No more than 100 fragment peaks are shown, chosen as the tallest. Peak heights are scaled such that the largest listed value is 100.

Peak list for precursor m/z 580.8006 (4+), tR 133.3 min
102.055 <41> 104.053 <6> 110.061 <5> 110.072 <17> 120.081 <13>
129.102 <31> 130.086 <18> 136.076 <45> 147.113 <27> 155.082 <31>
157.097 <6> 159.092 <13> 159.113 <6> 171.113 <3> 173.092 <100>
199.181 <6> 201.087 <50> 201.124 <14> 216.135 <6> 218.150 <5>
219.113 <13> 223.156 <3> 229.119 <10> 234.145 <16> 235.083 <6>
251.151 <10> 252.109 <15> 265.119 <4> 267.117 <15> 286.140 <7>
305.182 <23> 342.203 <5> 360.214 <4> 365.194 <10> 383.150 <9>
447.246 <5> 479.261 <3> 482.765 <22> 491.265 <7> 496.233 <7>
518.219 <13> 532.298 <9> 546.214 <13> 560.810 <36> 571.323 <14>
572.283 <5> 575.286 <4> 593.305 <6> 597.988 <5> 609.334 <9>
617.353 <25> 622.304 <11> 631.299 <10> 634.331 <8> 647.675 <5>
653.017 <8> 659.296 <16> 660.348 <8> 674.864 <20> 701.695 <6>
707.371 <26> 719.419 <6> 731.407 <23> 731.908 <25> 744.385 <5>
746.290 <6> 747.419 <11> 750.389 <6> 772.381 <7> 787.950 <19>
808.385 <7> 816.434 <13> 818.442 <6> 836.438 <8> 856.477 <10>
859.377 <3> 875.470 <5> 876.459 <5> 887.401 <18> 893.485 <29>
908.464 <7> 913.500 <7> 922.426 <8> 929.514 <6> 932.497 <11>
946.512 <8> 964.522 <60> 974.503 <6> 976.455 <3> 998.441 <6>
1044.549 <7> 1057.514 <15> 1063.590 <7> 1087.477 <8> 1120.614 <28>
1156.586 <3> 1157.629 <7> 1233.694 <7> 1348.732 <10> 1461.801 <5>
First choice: AEYMNHLIDIGVAGFRLDASK (confidence 50%); AEYMNHLIDIGVAGFRIDASK (confidence 50%)
Leucine and isoleucine cannot be told apart here.
Measured neutral mass: 2319.173 Da
Labelled peaks for the first candidate:
147.113  y1
234.145  y2
305.182  y3
893.485  y8
447.246  y8^2
964.522  y9
482.765  y9^2
1063.590  y10
532.298  y10^2
1120.614  y11
560.810  y11^2
1233.694  y12
617.353  y12^2
1348.732  y13
674.864  y13^2
1461.801  y14
731.407  y14^2
787.950  y15^2
856.477  y16^2
571.323  y16^3
913.500  y17^2
609.334  y17^3
653.017  y18^3
707.371  y19^3
750.389  y20^3
201.087  b2
746.290  b6
859.377  b7
634.331  b17^3
129.102  y1-H2O
130.086  y1-NH3
216.135  y2-H2O
875.470  y8-H2O
876.459  y8-NH3
946.512  y9-H2O
173.092  a2
157.097  internal-GV
171.113  internal-IG
201.124  internal-ID-CO
223.156  internal-HL-CO
229.119  internal-ID
251.151  internal-HL
252.109  internal-NH
286.140  internal-DIG
342.203  internal-LID
365.194  internal-NHL
383.150  internal-MNH
479.261  internal-HLID
496.233  internal-MNHL
546.214  internal-YMNH
102.055  imm E
104.053  imm M
110.072  imm H
120.081  imm F
136.076  imm Y
731.908  y14^2 M+1

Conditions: Sample species: Homo sapiens. Sample conditions: material: stimulated saliva; extract: LysC and trypsin digest; method: nano-LC C18 reversed phase, Q Exactive HF, top12 DDA HCD. Fragmentation = HCD.